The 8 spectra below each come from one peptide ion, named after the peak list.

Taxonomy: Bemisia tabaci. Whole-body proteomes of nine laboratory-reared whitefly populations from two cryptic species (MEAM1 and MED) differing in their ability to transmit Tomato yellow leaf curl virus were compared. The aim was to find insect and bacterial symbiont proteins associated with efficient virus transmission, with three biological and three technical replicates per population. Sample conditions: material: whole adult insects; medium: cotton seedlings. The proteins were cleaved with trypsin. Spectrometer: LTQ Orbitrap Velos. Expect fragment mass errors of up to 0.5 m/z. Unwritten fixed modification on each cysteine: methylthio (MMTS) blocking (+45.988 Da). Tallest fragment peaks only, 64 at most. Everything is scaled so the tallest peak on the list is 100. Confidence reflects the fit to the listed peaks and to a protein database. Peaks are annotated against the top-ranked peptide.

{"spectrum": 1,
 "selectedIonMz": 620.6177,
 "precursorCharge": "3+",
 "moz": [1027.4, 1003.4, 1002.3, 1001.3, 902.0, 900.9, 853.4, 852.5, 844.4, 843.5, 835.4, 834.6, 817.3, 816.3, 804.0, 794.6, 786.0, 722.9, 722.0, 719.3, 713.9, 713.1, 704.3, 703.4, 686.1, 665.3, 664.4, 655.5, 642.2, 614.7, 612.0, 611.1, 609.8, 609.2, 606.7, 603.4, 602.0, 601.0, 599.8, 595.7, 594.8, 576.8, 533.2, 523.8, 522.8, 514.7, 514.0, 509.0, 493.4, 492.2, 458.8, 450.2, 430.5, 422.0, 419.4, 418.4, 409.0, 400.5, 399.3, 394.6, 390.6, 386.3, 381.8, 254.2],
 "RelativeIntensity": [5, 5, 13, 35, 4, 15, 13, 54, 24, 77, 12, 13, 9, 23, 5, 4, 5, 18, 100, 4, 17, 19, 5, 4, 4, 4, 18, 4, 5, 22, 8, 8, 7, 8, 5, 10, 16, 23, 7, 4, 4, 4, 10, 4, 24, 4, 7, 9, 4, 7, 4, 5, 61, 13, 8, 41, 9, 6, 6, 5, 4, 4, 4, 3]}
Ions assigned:
m/z 254.2: b2
m/z 409.0: y7 2+
m/z 418.4: y3
m/z 419.4: y3 isotope
m/z 430.5: b7 2+
m/z 458.8: b8 2+
m/z 522.8: b9 2+
m/z 533.2: y4
m/z 599.8: b11 2+
m/z 614.7: precursor-H2O 3+
m/z 664.4: b12 2+
m/z 719.3: y6
m/z 722.0: b13 2+
m/z 786.0: b14 2+
m/z 804.0: y14 2+
m/z 816.3: y7
m/z 817.3: y7 isotope
m/z 834.6: b15-H2O 2+
m/z 843.5: b15 2+
m/z 852.5: y15 2+
m/z 1001.3: y9
m/z 1002.3: y9 isotope
Best candidate: RPYNRGDGQPGEDQDR, 99%

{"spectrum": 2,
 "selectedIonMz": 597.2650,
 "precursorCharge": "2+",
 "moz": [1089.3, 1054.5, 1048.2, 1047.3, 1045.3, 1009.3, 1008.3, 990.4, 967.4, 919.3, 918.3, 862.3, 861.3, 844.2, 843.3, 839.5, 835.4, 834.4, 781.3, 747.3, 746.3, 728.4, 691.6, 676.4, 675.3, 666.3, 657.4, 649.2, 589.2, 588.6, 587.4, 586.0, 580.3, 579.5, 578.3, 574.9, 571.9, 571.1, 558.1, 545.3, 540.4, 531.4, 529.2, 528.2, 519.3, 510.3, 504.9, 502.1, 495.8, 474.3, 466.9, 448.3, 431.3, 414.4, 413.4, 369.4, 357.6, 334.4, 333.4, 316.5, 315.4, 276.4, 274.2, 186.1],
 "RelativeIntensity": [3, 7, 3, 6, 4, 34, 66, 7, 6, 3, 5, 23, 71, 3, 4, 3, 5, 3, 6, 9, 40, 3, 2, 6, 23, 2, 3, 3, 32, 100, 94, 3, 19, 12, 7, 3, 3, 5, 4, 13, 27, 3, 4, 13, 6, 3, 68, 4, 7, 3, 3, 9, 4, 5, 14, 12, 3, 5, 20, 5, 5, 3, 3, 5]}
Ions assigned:
m/z 186.1: b2
m/z 333.4: b3
m/z 413.4: y3
m/z 414.4: y3 isotope
m/z 448.3: b4
m/z 502.1: b5-NH3
m/z 504.9: y8 2+
m/z 519.3: b5
m/z 528.2: y4
m/z 529.2: y4 isotope
m/z 540.4: y9 2+
m/z 588.6: precursor-H2O 2+
m/z 589.2: precursor-NH3 2+
m/z 649.2: b6-NH3
m/z 657.4: y5-H2O
m/z 666.3: b6
m/z 675.3: y5
m/z 676.4: y5 isotope
m/z 728.4: y6-H2O
m/z 746.3: y6
m/z 747.3: y6 isotope
m/z 781.3: b7
m/z 843.3: y7-H2O
m/z 861.3: y7
m/z 862.3: y7 isotope
m/z 918.3: b8
m/z 919.3: b8 isotope
m/z 990.4: y8-H2O
m/z 1008.3: y8
m/z 1009.3: y8 isotope
m/z 1047.3: b9
m/z 1048.2: b9 isotope
Best candidate: NAFDAFDHEK, 99%

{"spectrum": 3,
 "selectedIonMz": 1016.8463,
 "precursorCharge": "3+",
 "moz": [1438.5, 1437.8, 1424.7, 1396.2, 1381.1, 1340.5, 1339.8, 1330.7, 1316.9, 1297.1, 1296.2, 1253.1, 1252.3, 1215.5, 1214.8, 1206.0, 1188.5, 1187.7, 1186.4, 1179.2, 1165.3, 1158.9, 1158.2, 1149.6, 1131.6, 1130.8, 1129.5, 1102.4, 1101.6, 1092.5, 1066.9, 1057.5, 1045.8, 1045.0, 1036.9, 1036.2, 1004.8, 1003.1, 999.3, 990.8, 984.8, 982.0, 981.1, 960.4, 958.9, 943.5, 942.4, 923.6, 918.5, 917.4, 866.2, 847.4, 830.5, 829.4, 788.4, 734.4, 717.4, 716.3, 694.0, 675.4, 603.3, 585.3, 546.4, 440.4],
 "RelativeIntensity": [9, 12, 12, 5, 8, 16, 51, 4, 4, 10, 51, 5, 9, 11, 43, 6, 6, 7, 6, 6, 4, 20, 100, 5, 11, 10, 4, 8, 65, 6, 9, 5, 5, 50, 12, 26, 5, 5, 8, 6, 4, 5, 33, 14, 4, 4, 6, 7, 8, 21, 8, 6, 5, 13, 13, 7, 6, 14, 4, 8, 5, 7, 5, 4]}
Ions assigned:
m/z 546.4: y4
m/z 603.3: b6-H2O
m/z 675.4: y5
m/z 716.3: b7-H2O
m/z 717.4: b7-H2O isotope
m/z 734.4: b7
m/z 788.4: y6
m/z 829.4: b8-H2O
m/z 830.5: b8-H2O isotope
m/z 847.4: b8
m/z 866.2: y14 2+
m/z 917.4: y7
m/z 918.5: y7 isotope
m/z 923.6: y15 2+
m/z 942.4: b9-H2O
m/z 943.5: b9-H2O isotope
m/z 960.4: b17 2+ or b9
m/z 981.1: y16 2+
m/z 1036.2: y17-H2O 2+
m/z 1045.0: y17 2+
m/z 1066.9: b19 2+
m/z 1101.6: y18 2+
m/z 1129.5: y9
m/z 1158.2: y19 2+
m/z 1187.7: b21 2+
m/z 1214.8: y20 2+
m/z 1252.3: b22 2+
m/z 1296.2: y21 2+
m/z 1316.9: b23 2+
m/z 1339.8: y22 2+
m/z 1381.1: b24 2+
m/z 1396.2: y23 2+
m/z 1424.7: y24 2+
m/z 1437.8: b25 2+
Best candidate: EAGLSYILIQDDSQEEKIVELEEELR, 99%

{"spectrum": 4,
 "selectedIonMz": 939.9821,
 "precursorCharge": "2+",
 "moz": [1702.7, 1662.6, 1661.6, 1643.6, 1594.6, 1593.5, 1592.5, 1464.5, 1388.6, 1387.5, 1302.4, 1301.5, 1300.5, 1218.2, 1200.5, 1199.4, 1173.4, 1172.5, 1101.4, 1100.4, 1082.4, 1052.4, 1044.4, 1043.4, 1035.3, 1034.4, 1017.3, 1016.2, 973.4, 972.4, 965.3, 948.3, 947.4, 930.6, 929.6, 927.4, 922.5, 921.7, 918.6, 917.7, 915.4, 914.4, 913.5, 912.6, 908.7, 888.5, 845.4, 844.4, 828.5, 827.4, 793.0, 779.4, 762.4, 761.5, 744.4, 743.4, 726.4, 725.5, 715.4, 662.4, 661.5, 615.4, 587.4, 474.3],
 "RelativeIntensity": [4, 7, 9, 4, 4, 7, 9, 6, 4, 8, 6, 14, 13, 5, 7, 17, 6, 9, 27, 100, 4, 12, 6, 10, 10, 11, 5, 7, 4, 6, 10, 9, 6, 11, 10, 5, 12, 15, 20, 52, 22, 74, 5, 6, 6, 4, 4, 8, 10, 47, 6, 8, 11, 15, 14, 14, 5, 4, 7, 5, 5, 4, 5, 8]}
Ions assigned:
m/z 474.3: b4-H2O
m/z 615.4: y6
m/z 779.4: b7
m/z 827.4: y8
m/z 828.5: y8 isotope
m/z 914.4: y9
m/z 915.4: y9 isotope
m/z 947.4: b8-H2O
m/z 948.3: b8-NH3
m/z 965.3: b8
m/z 1034.4: b9-H2O
m/z 1052.4: b9
m/z 1082.4: y10-H2O
m/z 1100.4: y10
m/z 1101.4: y10 isotope
m/z 1199.4: y11
m/z 1200.5: y11 isotope
m/z 1300.5: y12
m/z 1387.5: y13
m/z 1388.6: y13 isotope
m/z 1643.6: b15-H2O
m/z 1661.6: b15
m/z 1662.6: b15 isotope
Best candidate: LYNTSTVWSPDGQLVAK, 99%

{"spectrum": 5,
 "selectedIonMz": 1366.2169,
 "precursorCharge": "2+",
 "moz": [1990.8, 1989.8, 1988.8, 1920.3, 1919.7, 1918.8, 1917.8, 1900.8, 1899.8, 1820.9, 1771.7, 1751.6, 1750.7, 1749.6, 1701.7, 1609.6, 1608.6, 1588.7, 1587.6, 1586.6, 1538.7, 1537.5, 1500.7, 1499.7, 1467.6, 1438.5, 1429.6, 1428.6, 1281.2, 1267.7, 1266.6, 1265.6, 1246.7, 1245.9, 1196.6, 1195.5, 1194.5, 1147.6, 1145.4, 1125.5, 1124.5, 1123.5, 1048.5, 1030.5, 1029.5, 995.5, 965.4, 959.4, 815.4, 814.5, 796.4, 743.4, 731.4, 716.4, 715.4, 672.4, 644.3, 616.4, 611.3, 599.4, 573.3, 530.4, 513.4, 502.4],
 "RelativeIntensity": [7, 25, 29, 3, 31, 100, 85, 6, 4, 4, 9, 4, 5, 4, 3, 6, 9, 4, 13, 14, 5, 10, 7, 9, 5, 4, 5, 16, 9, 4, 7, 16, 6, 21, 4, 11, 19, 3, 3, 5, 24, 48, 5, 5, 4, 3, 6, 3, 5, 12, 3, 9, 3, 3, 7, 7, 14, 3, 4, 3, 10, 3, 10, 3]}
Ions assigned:
m/z 513.4: y5
m/z 644.3: a7
m/z 672.4: b7
m/z 743.4: b8
m/z 796.4: b9-H2O
m/z 814.5: b9
m/z 815.4: b9 isotope
m/z 959.4: y19 2+
m/z 965.4: b11-NH3
m/z 1030.5: y21 2+
m/z 1123.5: y11
m/z 1124.5: y11 isotope
m/z 1145.4: b12
m/z 1147.6: y23 2+
m/z 1194.5: y12
m/z 1195.5: y12 isotope
m/z 1245.9: y25 2+
m/z 1265.6: y13
m/z 1266.6: y13 isotope
m/z 1281.2: y26 2+
m/z 1428.6: y14
m/z 1429.6: y14 isotope
m/z 1438.5: a15
m/z 1499.7: y15
m/z 1500.7: y15 isotope
m/z 1537.5: b16
m/z 1538.7: b16 isotope
m/z 1586.6: y16
m/z 1587.6: y16 isotope
m/z 1608.6: b17
m/z 1609.6: b17 isotope
m/z 1749.6: y17
m/z 1750.7: y17 isotope
m/z 1820.9: y18
m/z 1899.8: y19-H2O
m/z 1900.8: y19-NH3
m/z 1917.8: y19
m/z 1918.8: y19 isotope
m/z 1988.8: y20
m/z 1989.8: y20 isotope
Best candidate: VAAPVAYAAPAYSAYAAPAYAHAPVVAK, 99%

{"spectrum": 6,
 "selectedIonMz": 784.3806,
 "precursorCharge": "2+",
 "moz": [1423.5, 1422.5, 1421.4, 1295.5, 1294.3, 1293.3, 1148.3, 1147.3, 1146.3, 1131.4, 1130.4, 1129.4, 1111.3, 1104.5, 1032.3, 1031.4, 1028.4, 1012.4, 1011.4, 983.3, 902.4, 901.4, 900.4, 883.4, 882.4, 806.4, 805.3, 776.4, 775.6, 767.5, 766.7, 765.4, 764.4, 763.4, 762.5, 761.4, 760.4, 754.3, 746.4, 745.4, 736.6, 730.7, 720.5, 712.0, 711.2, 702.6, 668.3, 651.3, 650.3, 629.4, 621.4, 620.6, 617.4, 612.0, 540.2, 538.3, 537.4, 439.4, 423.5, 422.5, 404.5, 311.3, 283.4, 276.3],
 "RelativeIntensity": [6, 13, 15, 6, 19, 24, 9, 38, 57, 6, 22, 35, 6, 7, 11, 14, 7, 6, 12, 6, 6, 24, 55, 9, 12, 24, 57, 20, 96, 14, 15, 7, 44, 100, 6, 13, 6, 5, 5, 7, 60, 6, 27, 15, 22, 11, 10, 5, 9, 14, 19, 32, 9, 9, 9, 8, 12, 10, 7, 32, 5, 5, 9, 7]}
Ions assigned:
m/z 311.3: b2
m/z 422.5: y3
m/z 423.5: y3 isotope
m/z 537.4: y4
m/z 540.2: b4
m/z 629.4: y10 2+
m/z 650.3: b5-H2O
m/z 668.3: b5
m/z 711.2: y11 2+ or b11 2+
m/z 745.4: y6-H2O
m/z 763.4: y6
m/z 764.4: y6 isotope
m/z 775.6: precursor-H2O 2+
m/z 805.3: b6
m/z 806.4: b6 isotope
m/z 882.4: y7-H2O
m/z 900.4: y7
m/z 901.4: y7 isotope
m/z 1011.4: y8-NH3
m/z 1012.4: y8-NH3 isotope
m/z 1028.4: y8
m/z 1031.4: b8
m/z 1032.3: b8 isotope
m/z 1111.3: y9-H2O
m/z 1129.4: y9
m/z 1130.4: y9 isotope
m/z 1146.3: b9
m/z 1147.3: b9 isotope
m/z 1293.3: b10
m/z 1294.3: b10 isotope
m/z 1421.4: b11
m/z 1422.5: b11 isotope
Best candidate: FYQTQHPEDFKK, 99%

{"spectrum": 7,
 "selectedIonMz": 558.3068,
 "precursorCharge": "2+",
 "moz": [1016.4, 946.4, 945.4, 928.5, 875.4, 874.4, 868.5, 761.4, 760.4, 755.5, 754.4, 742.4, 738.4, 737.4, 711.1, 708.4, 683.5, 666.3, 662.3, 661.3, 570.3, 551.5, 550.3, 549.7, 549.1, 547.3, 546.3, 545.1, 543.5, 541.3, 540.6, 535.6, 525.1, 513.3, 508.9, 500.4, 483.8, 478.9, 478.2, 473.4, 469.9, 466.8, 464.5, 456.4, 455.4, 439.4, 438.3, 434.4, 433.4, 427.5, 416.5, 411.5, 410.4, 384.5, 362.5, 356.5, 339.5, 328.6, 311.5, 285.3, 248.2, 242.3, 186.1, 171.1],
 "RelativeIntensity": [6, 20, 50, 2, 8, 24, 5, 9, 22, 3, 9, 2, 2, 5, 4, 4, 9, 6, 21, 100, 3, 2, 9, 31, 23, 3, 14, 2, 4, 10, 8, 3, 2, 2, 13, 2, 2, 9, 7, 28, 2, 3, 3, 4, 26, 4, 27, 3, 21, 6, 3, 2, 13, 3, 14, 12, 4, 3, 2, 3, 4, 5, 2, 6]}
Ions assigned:
m/z 171.1: b2
m/z 242.3: b3
m/z 248.2: y2
m/z 433.4: y4
m/z 434.4: y4 isotope
m/z 455.4: b5
m/z 456.4: b5 isotope
m/z 473.4: y9 2+
m/z 508.9: y10 2+
m/z 546.3: y5
m/z 547.3: y5 isotope
m/z 549.7: precursor-H2O 2+
m/z 570.3: b6
m/z 661.3: y6
m/z 662.3: y6 isotope
m/z 666.3: b7-NH3
m/z 683.5: b7
m/z 737.4: b8-NH3
m/z 738.4: b8-NH3 isotope
m/z 742.4: y7-H2O
m/z 754.4: b8
m/z 755.5: b8 isotope
m/z 760.4: y7
m/z 761.4: y7 isotope
m/z 868.5: b9
m/z 874.4: y8
m/z 875.4: y8 isotope
m/z 928.5: y9-NH3
m/z 945.4: y9
m/z 946.4: y9 isotope
m/z 1016.4: y10
Best candidate: VAANVDIANTK, 99%

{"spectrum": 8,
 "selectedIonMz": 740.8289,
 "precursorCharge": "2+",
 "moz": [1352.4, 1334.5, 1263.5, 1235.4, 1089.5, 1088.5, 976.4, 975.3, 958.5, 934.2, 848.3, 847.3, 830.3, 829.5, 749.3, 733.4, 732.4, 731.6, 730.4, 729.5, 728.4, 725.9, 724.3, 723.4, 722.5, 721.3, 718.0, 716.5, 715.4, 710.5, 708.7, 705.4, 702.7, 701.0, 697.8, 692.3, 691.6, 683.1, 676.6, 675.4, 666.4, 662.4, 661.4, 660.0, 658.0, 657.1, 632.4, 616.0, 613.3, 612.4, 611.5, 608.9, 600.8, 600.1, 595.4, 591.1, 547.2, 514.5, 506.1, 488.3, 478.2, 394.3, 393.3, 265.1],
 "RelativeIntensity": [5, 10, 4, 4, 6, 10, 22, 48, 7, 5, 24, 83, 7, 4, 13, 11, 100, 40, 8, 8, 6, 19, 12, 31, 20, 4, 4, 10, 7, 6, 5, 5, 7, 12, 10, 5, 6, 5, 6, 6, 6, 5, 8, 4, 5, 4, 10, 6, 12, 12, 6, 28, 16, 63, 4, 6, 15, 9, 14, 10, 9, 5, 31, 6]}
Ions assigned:
m/z 478.2: a4
m/z 488.3: y10 2+
m/z 506.1: b4
m/z 547.2: y6
m/z 608.9: y12 2+
m/z 632.4: b12 2+
m/z 666.4: y13 2+
m/z 721.3: a6
m/z 731.6: precursor-H2O 2+
m/z 749.3: b6
m/z 830.3: y9-NH3
m/z 847.3: y9
m/z 848.3: y9 isotope
m/z 934.2: b8
m/z 958.5: y10-NH3
m/z 975.3: y10
m/z 976.4: y10 isotope
m/z 1088.5: y11
m/z 1089.5: y11 isotope
m/z 1235.4: a12
m/z 1263.5: b12
m/z 1334.5: b13
Best candidate: CDQIKDGQGSNAAK, 99%